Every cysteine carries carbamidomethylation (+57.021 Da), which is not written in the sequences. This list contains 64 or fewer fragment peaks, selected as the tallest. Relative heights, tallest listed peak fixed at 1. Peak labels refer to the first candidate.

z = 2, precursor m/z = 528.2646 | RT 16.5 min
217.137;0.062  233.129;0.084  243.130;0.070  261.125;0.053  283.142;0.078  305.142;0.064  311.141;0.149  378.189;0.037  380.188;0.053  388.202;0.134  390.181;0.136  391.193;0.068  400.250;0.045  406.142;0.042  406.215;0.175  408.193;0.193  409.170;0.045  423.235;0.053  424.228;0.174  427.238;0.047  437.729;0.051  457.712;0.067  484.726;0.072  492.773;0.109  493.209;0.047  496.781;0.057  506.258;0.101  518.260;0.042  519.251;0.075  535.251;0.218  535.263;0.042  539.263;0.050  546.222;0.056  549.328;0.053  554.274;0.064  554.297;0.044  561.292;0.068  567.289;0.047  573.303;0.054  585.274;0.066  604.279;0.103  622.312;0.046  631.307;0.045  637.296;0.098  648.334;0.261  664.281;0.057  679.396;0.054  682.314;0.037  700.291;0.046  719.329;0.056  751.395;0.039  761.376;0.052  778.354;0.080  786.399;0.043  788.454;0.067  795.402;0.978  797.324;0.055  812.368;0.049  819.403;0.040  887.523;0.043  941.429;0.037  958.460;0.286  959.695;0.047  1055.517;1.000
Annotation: y3 at 406.215, y4 at 535.251, y5 at 648.334, y6 at 795.402, y7 at 958.460, b2 at 261.125, b3 at 408.193, y5-NH3 at 631.307, y7-NH3 at 941.429, b3-H2O at 390.181, a2 at 233.129, a3 at 380.188, precursor-H2O++ at 519.251, precursor at 1055.517, int(FIEQ) at 518.260
Top hit: PYFIEQMK - 99%
Mods: none; Chemical formula: C50H74N10O13S; Calculated monoisotopic mass: 1054.5158 Da; Matched intensity: 54%; Bond coverage: 5 of 7; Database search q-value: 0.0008; Measured neutral mass: 1054.515 Da; Cleavage: one end was not made by the enzyme; Stretches of unproven order: Q6-K8

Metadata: The sample analysed here came from Akkermansia muciniphila ATCC BAA-835. Recorded for this sample: strain: ATCC BAA-835; treatment: monoculture; medium: BHI base medium; material: cell pellet; time: 24 h. Digest: trypsin. Spectrometer: timsTOF Pro.